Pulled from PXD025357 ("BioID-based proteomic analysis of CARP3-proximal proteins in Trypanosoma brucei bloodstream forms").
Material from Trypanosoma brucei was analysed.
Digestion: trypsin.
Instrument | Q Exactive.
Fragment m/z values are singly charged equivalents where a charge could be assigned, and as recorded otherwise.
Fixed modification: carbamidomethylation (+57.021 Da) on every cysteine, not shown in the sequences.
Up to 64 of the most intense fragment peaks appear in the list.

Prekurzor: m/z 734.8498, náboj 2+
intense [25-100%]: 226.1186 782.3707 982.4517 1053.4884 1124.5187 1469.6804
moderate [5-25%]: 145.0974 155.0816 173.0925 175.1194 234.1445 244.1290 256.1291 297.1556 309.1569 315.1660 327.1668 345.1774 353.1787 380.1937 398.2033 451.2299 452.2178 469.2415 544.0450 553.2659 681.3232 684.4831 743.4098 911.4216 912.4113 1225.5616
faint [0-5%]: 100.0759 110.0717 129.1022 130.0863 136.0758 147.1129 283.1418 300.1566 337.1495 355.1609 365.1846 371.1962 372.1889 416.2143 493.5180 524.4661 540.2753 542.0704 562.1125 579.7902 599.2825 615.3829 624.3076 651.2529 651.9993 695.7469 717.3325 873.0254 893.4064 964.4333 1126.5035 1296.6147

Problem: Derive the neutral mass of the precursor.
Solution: With 1.00728 as the proton mass, (m/z − 1.00728) × 2 = 1467.685 Da.

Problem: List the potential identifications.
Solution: {"ATATAAAETGATSMSK": "99%"}

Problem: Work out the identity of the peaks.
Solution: {"y(1)-H2O": 129.1022, "y(1)-NH3": 130.0863, "a(2)": 145.0974, "y(1)": 147.1129, "b(2)-H2O": 155.0816, "b(2)": 173.0925, "b(3)-H2O": 226.1186, "y(2)": 234.1445, "b(3)": 244.1290, "int. ATAA": 315.1660, "b(4)-H2O": 327.1668, "b(4)": 345.1774, "y(3)": 365.1846, "b(5)-H2O": 398.2033, "b(5)": 416.2143, "y(4)": 452.2178, "b(6)-H2O": 469.2415, "b(7)-H2O": 540.2753, "y(5)": 553.2659, "y(6)": 624.3076, "y(7)": 681.3232, "y(8)": 782.3707, "y(9)-H2O": 893.4064, "y(9)": 911.4216, "y(10)-H2O": 964.4333, "y(10)": 982.4517, "y(11)": 1053.4884, "y(12)": 1124.5187, "y(14)": 1296.6147}

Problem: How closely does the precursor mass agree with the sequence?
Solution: Referenced to the computed m/z of 734.8510, the error is -1.7 ppm.

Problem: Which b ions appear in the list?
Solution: b2, b3, b4 and b5.

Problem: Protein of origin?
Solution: Tyrosyl/methionyl-tRNA synthetase, putative (Tb08.5H5.270, Q57UK5), residues 45 to 60.